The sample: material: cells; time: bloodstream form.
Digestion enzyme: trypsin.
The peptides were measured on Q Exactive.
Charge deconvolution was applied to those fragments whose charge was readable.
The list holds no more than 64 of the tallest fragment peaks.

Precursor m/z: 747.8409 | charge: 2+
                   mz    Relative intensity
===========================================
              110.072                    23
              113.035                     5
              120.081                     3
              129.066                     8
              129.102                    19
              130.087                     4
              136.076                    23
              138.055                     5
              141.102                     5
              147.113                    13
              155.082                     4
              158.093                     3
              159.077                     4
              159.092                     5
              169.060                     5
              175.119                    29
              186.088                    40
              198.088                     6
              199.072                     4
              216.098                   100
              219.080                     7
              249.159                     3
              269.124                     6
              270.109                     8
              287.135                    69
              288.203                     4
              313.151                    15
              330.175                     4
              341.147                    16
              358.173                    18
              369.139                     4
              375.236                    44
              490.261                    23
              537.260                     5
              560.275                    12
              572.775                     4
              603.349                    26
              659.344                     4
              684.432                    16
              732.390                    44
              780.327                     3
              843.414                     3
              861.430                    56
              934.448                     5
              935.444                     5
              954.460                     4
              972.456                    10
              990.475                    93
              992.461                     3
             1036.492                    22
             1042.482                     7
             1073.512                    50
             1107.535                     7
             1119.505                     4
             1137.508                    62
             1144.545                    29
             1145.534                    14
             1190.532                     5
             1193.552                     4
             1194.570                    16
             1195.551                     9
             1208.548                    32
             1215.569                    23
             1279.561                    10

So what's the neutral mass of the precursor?
1493.667 Da, obtained as 2 × (m/z − 1.00728).

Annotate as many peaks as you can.
- b2, 216.098
- y8, 990.475
- b3, 287.135
- y9, 1137.508
- y7, 861.430
- y9-64, 1073.512
- y6, 732.390
- y3, 375.236
- NA internal, 186.088
- y10, 1208.548
- y10-64, 1144.545
- y1, 175.119
- y5, 603.349
- y4, 490.261
- b4, 358.173
- b4-17, 341.147
- y8-18, 972.456
- b3-17, 270.109
- AM(ox) internal, 219.080
- b2-18, 198.088
- b3-18, 269.124
- y10-18, 1190.532
- b2-17, 199.072
- a4, 330.175
- y9-18, 1119.505
- y2, 288.203
- y1-17, 158.093
- y7-18, 843.414

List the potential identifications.
TNAAM(ox)EEELDSLR [very strong, 99%]